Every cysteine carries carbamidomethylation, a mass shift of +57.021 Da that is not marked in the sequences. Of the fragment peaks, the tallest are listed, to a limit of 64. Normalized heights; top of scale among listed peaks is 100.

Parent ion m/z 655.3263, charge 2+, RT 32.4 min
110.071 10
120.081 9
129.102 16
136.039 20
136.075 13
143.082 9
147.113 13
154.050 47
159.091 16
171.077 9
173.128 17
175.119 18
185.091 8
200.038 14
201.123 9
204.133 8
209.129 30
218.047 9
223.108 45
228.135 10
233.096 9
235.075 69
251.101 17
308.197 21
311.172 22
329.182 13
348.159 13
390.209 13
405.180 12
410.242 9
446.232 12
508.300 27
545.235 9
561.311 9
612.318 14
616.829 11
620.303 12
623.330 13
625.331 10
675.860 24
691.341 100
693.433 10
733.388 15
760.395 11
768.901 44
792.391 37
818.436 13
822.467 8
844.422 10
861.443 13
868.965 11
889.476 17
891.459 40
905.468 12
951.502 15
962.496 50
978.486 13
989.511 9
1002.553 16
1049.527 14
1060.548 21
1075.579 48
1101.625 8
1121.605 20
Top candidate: SM[Oxidation]LGLTPGFQDK 99%
Molecular formula: C57H92N14O19S
Theoretical neutral mass: 1308.6384 Da
Mass error: -0.3 ppm
Share of listed intensity explained: 34%
Bond coverage: 6 of 11
Observed mass: 1308.638 Da
Specificity: one end was not made by the enzyme
Residues the ladder does not order: S1-M2, P7-D11
Annotation: F immonium 120.081, y1-H2O 129.102, y1 147.113, b2-CH4SO 171.077, b2 235.075, b3 348.159, b4 405.180, int PGFQD 545.235, prec-CH4SO^2 623.330, y6 691.341, y7 792.391, y8 905.468, y9 962.496, y10 1075.579

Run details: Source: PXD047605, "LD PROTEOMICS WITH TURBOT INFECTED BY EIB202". Organism(s): Scophthalmus maximus. The sample: material: liver lipid droplets; time: 48 hours post-injection; treatment: PBS injection (control). Protease for the digest: trypsin. The measurements used Q Exactive HF as the mass spectrometer and HCD for fragmentation.